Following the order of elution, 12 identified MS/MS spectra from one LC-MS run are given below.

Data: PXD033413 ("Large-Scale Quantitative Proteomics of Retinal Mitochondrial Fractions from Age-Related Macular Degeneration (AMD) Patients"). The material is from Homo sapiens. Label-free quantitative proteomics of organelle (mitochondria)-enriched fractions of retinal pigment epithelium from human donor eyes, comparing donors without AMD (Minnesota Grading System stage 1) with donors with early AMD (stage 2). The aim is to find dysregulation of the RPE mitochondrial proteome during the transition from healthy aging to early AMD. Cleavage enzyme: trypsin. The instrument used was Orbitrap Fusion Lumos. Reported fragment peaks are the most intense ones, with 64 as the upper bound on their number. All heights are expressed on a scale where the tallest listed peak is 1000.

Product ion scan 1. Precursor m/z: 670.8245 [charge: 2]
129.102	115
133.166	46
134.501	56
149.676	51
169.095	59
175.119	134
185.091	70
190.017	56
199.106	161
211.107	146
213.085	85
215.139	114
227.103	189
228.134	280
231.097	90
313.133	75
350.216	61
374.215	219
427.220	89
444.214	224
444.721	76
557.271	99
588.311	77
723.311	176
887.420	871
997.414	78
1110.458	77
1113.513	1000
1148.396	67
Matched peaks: y1 +R (175.119) | y4 +GAA (374.215) | y6 +VD (588.311) | y9 +PSD (887.420) | y9 2+ (444.214) | y11 +PE (1113.513) | b2 +VQ (228.134) | b2-NH3 (211.107) | int. PS (185.091) | int. PE-CO (199.106) | int. PE (227.103)
Top candidate: VQPEPSDVDGAAR
Confidence: probable
Formula: C55H89N17O22 | Mass error: -1.8 ppm

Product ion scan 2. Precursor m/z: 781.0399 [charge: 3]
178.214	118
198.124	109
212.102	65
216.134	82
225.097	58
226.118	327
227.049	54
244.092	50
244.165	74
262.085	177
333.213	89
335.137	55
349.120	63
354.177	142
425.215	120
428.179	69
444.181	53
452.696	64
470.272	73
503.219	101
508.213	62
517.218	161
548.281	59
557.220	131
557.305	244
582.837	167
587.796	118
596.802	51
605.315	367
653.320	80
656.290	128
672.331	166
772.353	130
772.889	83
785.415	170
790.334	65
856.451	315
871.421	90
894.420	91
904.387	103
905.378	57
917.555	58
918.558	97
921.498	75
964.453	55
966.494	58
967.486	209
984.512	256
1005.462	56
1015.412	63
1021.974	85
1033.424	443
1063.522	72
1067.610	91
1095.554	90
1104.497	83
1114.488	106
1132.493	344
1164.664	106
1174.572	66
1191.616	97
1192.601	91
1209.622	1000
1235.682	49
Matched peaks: y3 +SVK (333.213) | y4 +H (470.272) | y5 +S (557.305) | y6 +D (672.331) | y7 +I (785.415) | y8 +A (856.451) | y9 +Q (984.512) | y11 +PQ (1209.622) | y11 2+ (605.315) | b2 +TC[Carbamidomethyl] (262.085) | b3 +S (349.120) | b7 (790.334) | b8 +N (904.387) | b8 2+ (452.696) | b9 +E (1033.424) | b9 2+ (517.218) | b10 +V (1132.493) | y9-H2O (966.494) | y9-NH3 (967.486) | y11-H2O (1191.616) | y11-NH3 (1192.601) | y11-NH3 2+ (596.802) | b8-NH3 2+ (444.181) | b9-H2O (1015.412) | b9-H2O 2+ (508.213) | b10-H2O (1114.488) | a10 (1104.497) | int. PQ-CO (198.124) | int. SK (216.134) | int. SH (225.097) | int. PQ (226.118) | int. EN (244.092) | int. PQQ (354.177) | int. PQQA (425.215) | int. PSEN (428.179) | int. PSENE (557.220) | int. PSENEV (656.290)
Top candidate: TC[Carbamidomethyl]SKPSENEVPQQAIDSHSVK
Confidence: confident
Formula: C96H157N29O37S | Mass error: -1.6 ppm

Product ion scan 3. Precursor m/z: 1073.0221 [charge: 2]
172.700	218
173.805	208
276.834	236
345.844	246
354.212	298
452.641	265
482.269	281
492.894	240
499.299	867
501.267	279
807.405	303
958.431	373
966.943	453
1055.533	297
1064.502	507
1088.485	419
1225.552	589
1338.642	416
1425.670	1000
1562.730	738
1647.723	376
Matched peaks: y4 (499.299) | y8 (1088.485) | y9 +H (1225.552) | y10 +L (1338.642) | y11 +S (1425.670) | y12 +H (1562.730) | y15 2+ +NQQ (966.943) | b7 (807.405) | y3-NH3 (354.212) | y4-NH3 (482.269) | y15-NH3 2+ (958.431) | parent-NH3 2+ (1064.502)
Top candidate: LVNQQHSLHC[Carbamidomethyl]QWDQPVR
Confidence: probable
Formula: C92H141N31O27S | Mass error: -1.7 ppm

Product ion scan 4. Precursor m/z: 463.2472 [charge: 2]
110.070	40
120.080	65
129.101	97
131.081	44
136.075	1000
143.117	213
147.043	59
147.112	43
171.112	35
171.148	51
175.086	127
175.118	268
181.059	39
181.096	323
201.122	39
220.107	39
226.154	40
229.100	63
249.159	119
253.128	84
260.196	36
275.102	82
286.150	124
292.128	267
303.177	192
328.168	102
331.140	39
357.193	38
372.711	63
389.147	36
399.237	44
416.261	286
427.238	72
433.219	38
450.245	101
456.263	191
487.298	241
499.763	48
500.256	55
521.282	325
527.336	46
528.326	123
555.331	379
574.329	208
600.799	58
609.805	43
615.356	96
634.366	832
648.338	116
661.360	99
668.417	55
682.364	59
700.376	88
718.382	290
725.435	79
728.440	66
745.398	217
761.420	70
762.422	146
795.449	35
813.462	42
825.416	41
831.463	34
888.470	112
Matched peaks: y1 +R (175.118) | y2 +Q (303.177) | y3 +F (450.245) | y4 +A (521.282) | y5 +L (634.366) | y6 +Q (762.422) | b2 +YQ (292.128) | y2-NH3 (286.150) | y3-NH3 (433.219) | y6-NH3 (745.398) | b2-NH3 (275.102) | F immonium (120.080) | Y immonium (136.075)
Top candidate: YQLAFQR
Confidence: confident
Formula: C43H64N12O11 | Mass error: -2.1 ppm
Probable second peptide in the scan: KPMVVLGSSALQR (3+), giving b2 (226.154) | b3 (357.193) | y3 (416.261) | b4 (456.263) | y4 (487.298) | b5 (555.331) | y5 (574.329) | y6 (661.360) | b6 (668.417) | y7 (718.382) | b7 (725.435) | y8 (831.463)

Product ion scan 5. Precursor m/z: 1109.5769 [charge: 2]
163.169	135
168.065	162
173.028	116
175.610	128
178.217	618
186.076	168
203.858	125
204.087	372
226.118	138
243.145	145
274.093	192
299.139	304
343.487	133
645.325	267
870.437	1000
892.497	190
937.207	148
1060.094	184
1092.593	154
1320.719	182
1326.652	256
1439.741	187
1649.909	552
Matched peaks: y6 (645.325) | y8 +PQ (870.437) | y13 (1326.652) | y14 +L (1439.741) | y16 +PL (1649.909) | b7 (892.497) | a2 (299.139) | int. PQ (226.118) | int. NK (243.145)
Top candidate: YYNKPLLGQTGLPQGPSEQK
Confidence: probable
Formula: C100H156N26O31 | Mass error: -1.7 ppm

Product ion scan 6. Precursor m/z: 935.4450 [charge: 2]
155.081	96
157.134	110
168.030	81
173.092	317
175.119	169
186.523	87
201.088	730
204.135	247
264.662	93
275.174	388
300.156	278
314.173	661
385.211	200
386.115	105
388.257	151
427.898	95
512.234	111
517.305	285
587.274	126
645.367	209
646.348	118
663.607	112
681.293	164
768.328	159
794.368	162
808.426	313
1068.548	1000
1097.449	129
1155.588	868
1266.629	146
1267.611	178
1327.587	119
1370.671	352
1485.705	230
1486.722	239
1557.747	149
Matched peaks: y2 +GK (204.135) | y3 +A (275.174) | y4 +L (388.257) | y5 +E (517.305) | y6 +Q (645.367) | y7 +Y (808.426) | y9 +PY (1068.548) | y10 +S (1155.588) | y12 +SQ (1370.671) | y13 +D (1485.705) | b2 +AE (201.088) | b3 +L (314.173) | b4 +A (385.211) | b6 +DS (587.274) | y11-NH3 (1266.629) | a2 (173.092) | int. LAD (300.156) | int. PYYQE (681.293)
Top candidate: AELADSQSPYYQELAGK
Confidence: confident
Formula: C82H124N20O30 | Mass error: -2.0 ppm

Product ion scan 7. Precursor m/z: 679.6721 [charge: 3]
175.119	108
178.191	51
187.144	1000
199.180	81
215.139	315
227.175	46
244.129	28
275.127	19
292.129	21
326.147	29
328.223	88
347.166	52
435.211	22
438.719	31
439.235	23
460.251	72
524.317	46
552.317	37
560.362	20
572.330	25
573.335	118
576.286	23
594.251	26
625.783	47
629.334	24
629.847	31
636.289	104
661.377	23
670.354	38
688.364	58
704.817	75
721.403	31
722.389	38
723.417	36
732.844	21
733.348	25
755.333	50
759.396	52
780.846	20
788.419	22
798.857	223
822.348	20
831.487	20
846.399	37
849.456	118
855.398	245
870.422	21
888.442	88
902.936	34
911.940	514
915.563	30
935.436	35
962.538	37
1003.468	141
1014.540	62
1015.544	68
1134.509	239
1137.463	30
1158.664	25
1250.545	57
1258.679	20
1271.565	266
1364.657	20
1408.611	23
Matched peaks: y1 +R (175.119) | y3 +GD (347.166) | y4 +L (460.251) | y5 +L (573.335) | y6 +D (688.364) | y7 +A (759.396) | y8 +E (888.442) | y9 +D (1003.468) | y10 +M (1134.509) | y11 +H (1271.565) | y11 2+ (636.289) | y12 2+ +H (704.817) | y13 2+ +T (755.333) | y14 2+ +S (798.857) | y15 2+ +L (855.398) | y16 2+ +L (911.940) | b2 +TI (215.139) | b3 +L (328.223) | b13 2+ (732.844) | y6-H2O (670.354) | y15-H2O 2+ (846.399) | y16-H2O 2+ (902.936) | a2 (187.144) | int. IL-CO (199.180) | int. IL (227.175) | int. HH (275.127) | int. STH (326.147) | b13 2+ iso1 (733.348)
Top candidate: TILLSTHHMDEADLLGDR
Confidence: confident
Formula: C86H141N25O30S | Mass error: -2.6 ppm

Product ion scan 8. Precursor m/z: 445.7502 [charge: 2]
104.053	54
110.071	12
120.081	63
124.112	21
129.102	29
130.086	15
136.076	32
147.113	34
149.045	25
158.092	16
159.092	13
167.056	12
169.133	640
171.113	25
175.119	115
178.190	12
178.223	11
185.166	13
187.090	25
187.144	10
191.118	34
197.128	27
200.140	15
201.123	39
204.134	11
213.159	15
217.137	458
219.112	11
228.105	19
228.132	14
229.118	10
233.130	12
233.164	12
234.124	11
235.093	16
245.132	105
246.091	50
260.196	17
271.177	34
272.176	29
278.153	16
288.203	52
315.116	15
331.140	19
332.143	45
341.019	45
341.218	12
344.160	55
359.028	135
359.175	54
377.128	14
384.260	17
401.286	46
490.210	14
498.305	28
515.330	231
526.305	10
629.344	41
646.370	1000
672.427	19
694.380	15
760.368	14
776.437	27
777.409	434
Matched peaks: y1 +R (175.119) | y2 +L (288.203) | y3 +L (401.286) | y4 +N (515.330) | y5 +M (646.370) | y6 +M (777.409) | b2 +LM (245.132) | b4 +MN (490.210) | y1-NH3 (158.092) | y2-NH3 (271.177) | y3-NH3 (384.260) | y4-NH3 (498.305) | y5-NH3 (629.344) | a2 (217.137) | int. NL-CO (200.140) | int. NL (228.132) | int. MN (246.091) | int. NLL (341.218) | int. MNL (359.175) | int. MMN (377.128) | M immonium (104.053)
Top candidate: LMMNLLR
Confidence: confident
Formula: C38H71N11O9S2 | Mass error: -2.2 ppm

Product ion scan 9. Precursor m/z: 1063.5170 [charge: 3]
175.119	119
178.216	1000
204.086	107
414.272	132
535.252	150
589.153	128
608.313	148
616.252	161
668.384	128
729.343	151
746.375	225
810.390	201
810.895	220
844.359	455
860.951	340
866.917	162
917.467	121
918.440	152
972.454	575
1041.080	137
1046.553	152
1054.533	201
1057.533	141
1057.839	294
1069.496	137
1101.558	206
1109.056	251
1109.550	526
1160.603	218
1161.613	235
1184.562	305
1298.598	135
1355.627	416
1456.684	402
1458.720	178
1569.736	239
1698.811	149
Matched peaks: y1 +R (175.119) | y5 (608.313) | y10 (1184.562) | y11 +N (1298.598) | y12 +G (1355.627) | y13 +T (1456.684) | y14 +L (1569.736) | y15 +E (1698.811) | y20 2+ (1109.056) | b5 (616.252) | b6 +I (729.343) | b7 +D (844.359) | b8 +K (972.454) | b9 +P (1069.496) | b9 2+ (535.252) | b14 2+ (810.390) | b16 2+ +LT (917.467) | y9-H2O (1109.550) | parent-H2O 3+ (1057.533) | parent-NH3 3+ (1057.839) | b14 2+ iso1 (810.895)
Top candidate: RPSC[Carbamidomethyl]DIDKPPPNIELTGNGYNELTGQFR
Confidence: probable
Formula: C137H214N40O46S | Mass error: -2.0 ppm

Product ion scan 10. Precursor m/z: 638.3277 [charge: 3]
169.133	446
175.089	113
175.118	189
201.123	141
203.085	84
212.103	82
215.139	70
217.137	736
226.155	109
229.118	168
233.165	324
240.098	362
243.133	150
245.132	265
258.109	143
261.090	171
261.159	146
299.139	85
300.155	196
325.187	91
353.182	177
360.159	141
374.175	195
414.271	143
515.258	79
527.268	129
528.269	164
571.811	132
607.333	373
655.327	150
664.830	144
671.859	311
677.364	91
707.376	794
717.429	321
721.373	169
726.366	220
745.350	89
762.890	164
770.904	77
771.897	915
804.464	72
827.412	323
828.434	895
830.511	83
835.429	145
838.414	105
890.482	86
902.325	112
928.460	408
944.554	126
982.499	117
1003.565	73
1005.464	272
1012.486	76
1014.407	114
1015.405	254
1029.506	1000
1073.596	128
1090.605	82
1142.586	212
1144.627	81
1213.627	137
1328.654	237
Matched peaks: y1 +R (175.118) | y9 2+ (571.811) | y10 2+ +A (607.333) | y11 2+ +E (671.859) | y12 2+ +A (707.376) | y13 2+ +E (771.897) | y14 2+ +L (828.434) | b2 +EQ (258.109) | y4-H2O (528.269) | y13-H2O 2+ (762.890) | b2-H2O (240.098) | b3-H2O (353.182)
Top candidate: EQLEAEAQALRQELER
Confidence: probable
Formula: C79H133N25O30 | Mass error: -2.0 ppm
Probable second peptide in the scan: IMEVIDAITTTAQSHQR (3+), giving b2 (245.132) | b3 (374.175) | y4 (527.268) | y5 (655.327) | y6 (726.366) | y7 (827.412) | y8 (928.460) | y9 (1029.506) | y10 (1142.586) | y11 (1213.627) | y12 (1328.654)

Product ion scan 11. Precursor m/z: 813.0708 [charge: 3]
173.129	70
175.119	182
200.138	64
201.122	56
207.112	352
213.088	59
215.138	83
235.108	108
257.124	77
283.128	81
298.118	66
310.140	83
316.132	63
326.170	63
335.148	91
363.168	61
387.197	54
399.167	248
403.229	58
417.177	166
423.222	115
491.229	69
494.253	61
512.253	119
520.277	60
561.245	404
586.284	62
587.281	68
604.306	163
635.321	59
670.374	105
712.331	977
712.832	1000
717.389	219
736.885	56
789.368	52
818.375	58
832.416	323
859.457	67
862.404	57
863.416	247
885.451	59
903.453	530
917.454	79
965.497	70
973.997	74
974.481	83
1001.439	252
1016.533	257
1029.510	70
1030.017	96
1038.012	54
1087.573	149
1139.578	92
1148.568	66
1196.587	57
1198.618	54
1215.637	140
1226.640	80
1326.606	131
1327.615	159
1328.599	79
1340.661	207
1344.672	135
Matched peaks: y1 +R (175.119) | y3 +VE (403.229) | y6 +LNS (717.389) | y7 +D (832.416) | y8 +A (903.453) | y9 +L (1016.533) | y10 +A (1087.573) | y11 +Q (1215.637) | y12 +E (1344.672) | y13 2+ +K (736.885) | y17 2+ (973.997) | b2 +SF (235.108) | b3 +Q (363.168) | b4 +Q (491.229) | b5 +L (604.306) | b16 2+ (917.454) | b17 2+ +N (974.481) | y8-H2O (885.451) | y11-NH3 (1198.618) | y18-NH3 2+ (1029.510) | b5-NH3 (587.281) | a2 (207.112) | y18-NH3 2+ iso1 (1030.017)
Top candidate: SFQQLTMEKEQALADLNSVER
Confidence: confident
Formula: C103H169N29O37S | Mass error: -2.0 ppm

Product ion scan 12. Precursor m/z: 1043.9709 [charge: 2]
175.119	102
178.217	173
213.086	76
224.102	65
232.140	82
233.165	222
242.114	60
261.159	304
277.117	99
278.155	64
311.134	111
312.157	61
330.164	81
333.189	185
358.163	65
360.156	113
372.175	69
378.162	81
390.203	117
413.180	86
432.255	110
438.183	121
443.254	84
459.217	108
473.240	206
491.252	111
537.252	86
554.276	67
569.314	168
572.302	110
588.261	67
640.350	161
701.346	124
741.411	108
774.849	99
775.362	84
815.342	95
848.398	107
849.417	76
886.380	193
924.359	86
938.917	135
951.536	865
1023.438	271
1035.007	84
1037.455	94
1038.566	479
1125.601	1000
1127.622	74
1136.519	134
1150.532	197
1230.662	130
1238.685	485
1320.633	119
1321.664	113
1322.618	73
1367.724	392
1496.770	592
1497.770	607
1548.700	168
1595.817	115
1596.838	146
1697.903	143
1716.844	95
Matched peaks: y2 +MK (278.155) | y3 +C[Carbamidomethyl] (438.183) | y4 +V (537.252) | y6 +YD (815.342) | y7 +A (886.380) | y8 +H (1023.438) | y9 +L (1136.519) | y10 +W (1322.618) | y12 +PE (1548.700) | y12 2+ (774.849) | y16 2+ (938.917)
Top candidate: [Gln->pyro-Glu]-QVPGSSPEWLHAYDVC[Carbamidomethyl]MK
Confidence: probable
Formula: C93H135N23O28S2 | Mass error: -0.8 ppm
Probable second peptide in the scan: LFETVEELSSPLTAHVTGR (2+), giving y1 (175.119) | y2 (232.140) | b2 (261.159) | y3 (333.189) | b3 (390.203) | y4 (432.255) | b4 (491.252) | y5 (569.314) | y6 (640.350) | b7 (848.398) | y9 (951.536) | y10 (1038.566) | y11 (1125.601) | y12 (1238.685) | y13 (1367.724) | y14 (1496.770)